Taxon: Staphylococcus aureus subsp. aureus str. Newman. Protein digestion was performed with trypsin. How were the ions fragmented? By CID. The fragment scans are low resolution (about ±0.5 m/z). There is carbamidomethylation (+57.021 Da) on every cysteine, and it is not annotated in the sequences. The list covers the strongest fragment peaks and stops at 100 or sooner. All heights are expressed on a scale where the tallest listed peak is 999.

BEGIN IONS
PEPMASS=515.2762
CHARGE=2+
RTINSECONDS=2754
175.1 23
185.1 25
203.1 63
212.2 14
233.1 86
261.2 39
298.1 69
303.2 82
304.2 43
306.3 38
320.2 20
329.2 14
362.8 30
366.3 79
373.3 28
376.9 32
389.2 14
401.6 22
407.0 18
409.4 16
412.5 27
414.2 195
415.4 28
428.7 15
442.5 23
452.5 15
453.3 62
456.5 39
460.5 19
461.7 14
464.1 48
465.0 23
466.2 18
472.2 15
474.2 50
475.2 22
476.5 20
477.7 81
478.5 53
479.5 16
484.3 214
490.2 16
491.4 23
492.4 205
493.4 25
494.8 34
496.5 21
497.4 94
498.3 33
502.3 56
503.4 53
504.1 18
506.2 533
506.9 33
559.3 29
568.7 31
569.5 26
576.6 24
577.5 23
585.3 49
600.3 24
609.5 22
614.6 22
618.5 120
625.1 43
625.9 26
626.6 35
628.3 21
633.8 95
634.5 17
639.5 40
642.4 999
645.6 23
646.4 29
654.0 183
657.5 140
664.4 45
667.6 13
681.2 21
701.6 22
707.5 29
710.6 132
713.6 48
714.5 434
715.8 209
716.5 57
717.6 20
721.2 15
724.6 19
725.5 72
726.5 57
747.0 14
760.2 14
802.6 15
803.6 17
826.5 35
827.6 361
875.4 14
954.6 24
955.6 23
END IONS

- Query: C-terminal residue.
  Lysine [K].

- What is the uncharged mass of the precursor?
  Neutral mass = 2 × (m/z − 1.00728) = 1028.538 Da.

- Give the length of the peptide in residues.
  It contains 10 residues.

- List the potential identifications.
  TTIGFGSPNK[+8.0142], 99%

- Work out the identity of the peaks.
  y3 at 366.3; y4 at 453.3; y6 at 657.5; y7 at 714.5; y8 at 827.6; y8^2 at 414.2; b2 at 203.1; b4 at 373.3; b7 at 664.4; b2-H2O at 185.1; b5-H2O at 502.3; b6-H2O at 559.3; b7-H2O at 646.4; a2 at 175.1; y5-H2O or a5 at 492.4; p-H2O^2 at 506.2

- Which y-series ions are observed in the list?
  y3, y4, y6, y7 and y8.